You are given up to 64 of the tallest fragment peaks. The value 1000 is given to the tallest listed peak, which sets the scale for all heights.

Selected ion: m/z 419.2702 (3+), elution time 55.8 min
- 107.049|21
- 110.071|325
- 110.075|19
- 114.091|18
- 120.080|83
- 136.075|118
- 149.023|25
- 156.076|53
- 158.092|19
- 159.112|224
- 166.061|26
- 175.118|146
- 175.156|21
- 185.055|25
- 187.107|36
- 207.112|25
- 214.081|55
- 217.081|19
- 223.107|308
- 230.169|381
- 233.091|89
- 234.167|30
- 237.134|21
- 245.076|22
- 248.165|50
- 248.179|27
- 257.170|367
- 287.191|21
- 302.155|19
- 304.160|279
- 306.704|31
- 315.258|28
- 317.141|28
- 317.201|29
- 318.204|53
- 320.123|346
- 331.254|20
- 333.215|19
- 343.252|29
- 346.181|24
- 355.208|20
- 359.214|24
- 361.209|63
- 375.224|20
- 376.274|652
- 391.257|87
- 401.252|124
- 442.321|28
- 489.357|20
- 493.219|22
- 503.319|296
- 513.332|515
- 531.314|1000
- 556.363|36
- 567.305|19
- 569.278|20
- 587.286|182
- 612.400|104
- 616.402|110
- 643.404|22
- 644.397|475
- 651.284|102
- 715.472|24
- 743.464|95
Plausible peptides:
* (tmt)-MGLIVHK(tmt) (fairly high, 90%)
Modifications: a TMT 6/10/11-plex tag on the N-terminus and a TMT 6/10/11-plex tag on K7
Elemental formula: C52[13C]8H104N12[15N]2O12S
Calculated mass: 1254.7888 Da
Precursor error: -0.0 ppm
Explained intensity: 59%
Protein's organism: Felis catus
Measured neutral mass: 1254.789 Da
Stretches of unproven order: G2-L3
Annotation:
immonium H: 110.07
cleaved tag: 230.17
VH internal: 237.13
y2 2+: 257.17
y3 2+: 306.70
a1: 333.22
b1: 361.21
y1: 376.27
a3: 503.32
y2: 513.33
b3: 531.31
y3: 612.40
a4: 616.40
b4: 644.40
a5: 715.47
b5: 743.46

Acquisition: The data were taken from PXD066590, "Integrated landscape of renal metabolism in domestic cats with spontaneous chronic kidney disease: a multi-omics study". Sample organism: Felis catus. The sample: material: kidney cortex. The peptides result from digestion with trypsin. Instrument = Orbitrap Fusion Lumos.